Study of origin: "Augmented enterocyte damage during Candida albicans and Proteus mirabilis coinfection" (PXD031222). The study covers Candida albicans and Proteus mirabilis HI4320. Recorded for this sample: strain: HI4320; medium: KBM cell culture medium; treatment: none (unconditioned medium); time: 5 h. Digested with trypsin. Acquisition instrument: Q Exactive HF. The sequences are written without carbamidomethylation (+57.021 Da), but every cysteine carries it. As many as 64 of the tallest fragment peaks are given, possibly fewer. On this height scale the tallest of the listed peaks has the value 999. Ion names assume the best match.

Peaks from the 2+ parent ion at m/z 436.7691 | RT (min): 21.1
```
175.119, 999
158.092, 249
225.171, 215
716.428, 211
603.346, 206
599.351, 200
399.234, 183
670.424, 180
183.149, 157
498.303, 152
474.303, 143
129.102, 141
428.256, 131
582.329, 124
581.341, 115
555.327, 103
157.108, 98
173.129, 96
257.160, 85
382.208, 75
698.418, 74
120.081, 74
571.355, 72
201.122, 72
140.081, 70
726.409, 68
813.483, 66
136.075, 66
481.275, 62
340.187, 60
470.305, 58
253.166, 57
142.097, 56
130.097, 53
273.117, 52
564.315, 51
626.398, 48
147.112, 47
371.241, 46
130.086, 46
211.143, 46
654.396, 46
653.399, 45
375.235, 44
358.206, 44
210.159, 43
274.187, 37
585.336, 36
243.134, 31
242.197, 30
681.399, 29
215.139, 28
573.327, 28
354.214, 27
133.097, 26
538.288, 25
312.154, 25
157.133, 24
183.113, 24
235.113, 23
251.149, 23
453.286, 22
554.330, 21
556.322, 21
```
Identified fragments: y1 175.119, y2 274.187, y3 375.235, y4 474.303, y5 603.346, y6 716.428, b3 399.234, b4 498.303, b5 599.351, b6 698.418, y1-H2O 157.108, y1-NH3 158.092, y2-NH3 257.160, y3-NH3 358.206, y5-H2O 585.336, b2-NH3 253.166, b3-NH3 382.208, b4-NH3 481.275, b5-H2O 581.341, b5-NH3 582.329, a2 242.197, a3 371.241, a4 470.305, a5 571.355, a6 670.424, parent-NH3++ 428.256, internal VT-CO 173.129, internal VT-H2O 183.113, internal VT 201.122, internal IE-CO 215.139, internal IE 243.134
Match: RIEVTVR 99%
Mods: none; Chemical formula: C37H69N13O11; Monoisotopic mass: 871.5240 Da; Matched intensity: 68%; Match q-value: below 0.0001; From protein: DNA topoisomerase 4 subunit B (parE, B4F2J3); Protein's organism: Proteus mirabilis